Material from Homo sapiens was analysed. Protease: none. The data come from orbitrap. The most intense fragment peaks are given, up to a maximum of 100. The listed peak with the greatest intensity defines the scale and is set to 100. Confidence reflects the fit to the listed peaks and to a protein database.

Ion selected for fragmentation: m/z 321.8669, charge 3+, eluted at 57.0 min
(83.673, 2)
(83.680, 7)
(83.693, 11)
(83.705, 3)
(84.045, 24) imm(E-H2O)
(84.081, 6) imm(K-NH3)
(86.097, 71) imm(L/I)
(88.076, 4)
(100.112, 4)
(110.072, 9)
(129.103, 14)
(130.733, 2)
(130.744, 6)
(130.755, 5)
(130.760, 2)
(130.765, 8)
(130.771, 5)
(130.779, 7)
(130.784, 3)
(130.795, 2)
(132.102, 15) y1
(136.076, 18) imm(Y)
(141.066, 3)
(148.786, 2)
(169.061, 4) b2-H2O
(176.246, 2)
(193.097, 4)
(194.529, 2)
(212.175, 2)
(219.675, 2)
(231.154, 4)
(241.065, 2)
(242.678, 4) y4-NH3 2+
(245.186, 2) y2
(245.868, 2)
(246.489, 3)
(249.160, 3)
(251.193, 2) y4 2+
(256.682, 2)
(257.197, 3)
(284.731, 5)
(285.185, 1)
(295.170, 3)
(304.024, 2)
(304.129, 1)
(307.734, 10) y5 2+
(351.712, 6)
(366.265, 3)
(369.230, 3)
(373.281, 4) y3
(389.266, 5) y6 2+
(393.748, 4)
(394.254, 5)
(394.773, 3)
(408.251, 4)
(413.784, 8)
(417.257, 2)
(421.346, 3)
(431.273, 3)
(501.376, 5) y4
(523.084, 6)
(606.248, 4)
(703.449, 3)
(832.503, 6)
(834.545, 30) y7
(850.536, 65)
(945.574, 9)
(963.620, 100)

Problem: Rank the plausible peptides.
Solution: EGYIKKLL
Conf.: secure

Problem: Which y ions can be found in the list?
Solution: y1, y2, y3, y4, y5, y6 and y7.

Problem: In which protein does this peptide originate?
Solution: Serine/threonine-protein phosphatase 4 regulatory subunit 3A (PPP4R3A, Q6IN85), residues 167 to 174 (not unique: other genes encoding it, 1).